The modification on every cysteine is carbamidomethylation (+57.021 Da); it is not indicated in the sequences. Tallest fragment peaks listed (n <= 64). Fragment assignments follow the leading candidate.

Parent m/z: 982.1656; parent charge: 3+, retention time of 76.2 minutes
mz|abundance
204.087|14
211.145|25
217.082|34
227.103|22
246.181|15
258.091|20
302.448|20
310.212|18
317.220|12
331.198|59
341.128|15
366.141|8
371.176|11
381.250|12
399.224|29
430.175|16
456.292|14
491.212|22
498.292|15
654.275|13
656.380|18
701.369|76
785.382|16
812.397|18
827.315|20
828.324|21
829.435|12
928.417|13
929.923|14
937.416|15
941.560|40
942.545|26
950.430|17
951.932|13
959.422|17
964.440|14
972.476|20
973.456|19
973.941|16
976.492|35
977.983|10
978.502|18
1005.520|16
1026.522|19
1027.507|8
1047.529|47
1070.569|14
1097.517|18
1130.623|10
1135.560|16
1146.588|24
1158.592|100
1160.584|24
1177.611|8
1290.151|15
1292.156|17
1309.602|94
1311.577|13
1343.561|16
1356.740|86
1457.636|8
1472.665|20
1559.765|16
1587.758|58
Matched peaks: y3 (331.198), y6 (701.369), y7 (829.435), y8 (976.492), y9 (1047.529), y10 (1146.588), y12 (1356.740), b4 (456.292), b11 (1158.592), b15 (1587.758), y7-NH3 (812.397), y18-NH3^2 (977.983), b15-H2O^2 (785.382), a15 (1559.765), int PLV (310.212), int PCI (371.176), int APLV (381.250), int PCTA (430.175), int PLVAFQ (656.380)
Top candidate: SVLRPSQFGGQ[Deamidated]PCTAPLVAFQPCIPSK selected as M+1
Confidence: about even, 45%
Alternatives: SVLRPSQ[Deamidated]FGGQPCTAPLVAFQPCIPSK selected as M+1 [about even, 45%]
Source protein: Complement component C6 (C6, P13671)
Organism: Homo sapiens

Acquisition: The sample is from Homo sapiens. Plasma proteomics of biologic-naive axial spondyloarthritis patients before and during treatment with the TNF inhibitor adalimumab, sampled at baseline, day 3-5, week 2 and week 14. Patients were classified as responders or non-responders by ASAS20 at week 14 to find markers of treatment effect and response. Sample conditions: material: depleted plasma; time: baseline; treatment: none (pre-treatment); clinical group: axial spondyloarthritis, non-responder. The protein sample was treated with trypsin for digestion. Mass spectrometer used: Q Exactive HF.